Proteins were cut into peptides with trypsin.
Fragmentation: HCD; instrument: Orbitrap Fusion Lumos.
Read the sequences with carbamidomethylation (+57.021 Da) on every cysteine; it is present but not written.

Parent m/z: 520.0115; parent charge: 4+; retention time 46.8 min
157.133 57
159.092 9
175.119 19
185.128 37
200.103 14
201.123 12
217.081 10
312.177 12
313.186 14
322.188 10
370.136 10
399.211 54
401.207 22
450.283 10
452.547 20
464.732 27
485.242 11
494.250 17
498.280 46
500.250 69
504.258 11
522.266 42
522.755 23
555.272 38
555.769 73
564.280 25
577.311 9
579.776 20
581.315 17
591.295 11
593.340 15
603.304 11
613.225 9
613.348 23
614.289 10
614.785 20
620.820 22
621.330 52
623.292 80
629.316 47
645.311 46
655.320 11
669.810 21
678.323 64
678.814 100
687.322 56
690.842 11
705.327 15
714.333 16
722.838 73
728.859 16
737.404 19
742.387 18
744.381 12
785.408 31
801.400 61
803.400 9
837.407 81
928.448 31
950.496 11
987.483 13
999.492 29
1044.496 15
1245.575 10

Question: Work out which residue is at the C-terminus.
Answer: R, arginine.

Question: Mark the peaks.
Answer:
- 175.119: y(1) +R
- 322.188: y(2) +F
- 450.283: y(3) +K
- 613.348: y(4) +Y
- 742.387: y(5) +E
- 928.448: y(7) +GE
- 464.732: y(7)(2+)
- 999.492: y(8) +A
- 500.250: y(8)(2+)
- 564.280: y(9)(2+) +Q
- 620.820: y(10)(2+) +L
- 678.323: y(11)(2+) +D
- 728.859: y(12)(2+) +T
- 522.266: b(4)
- 621.330: b(5) +V
- 837.407: b(7) +TD
- 950.496: b(8) +L
- 555.272: y(9)-H2O(2+)
- 555.769: y(9)-NH3(2+)
- 669.810: y(11)-NH3(2+)
- 504.258: b(4)-H2O
- 593.340: a(5)

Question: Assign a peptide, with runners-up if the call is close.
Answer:
1) TRYTVTDLQAGEEYKFR - 90%
Probable second peptide in the scan: LAQSNGWGVM[Oxidation]VSHR (3+), giving b(2) 185.128, y(2) 312.177, b(3) 313.186, y(3) 399.211, y(4) 498.280, y(5) 645.311, y(6) 744.381, y(7) 801.400, y(8) 987.483, y(11) 1245.575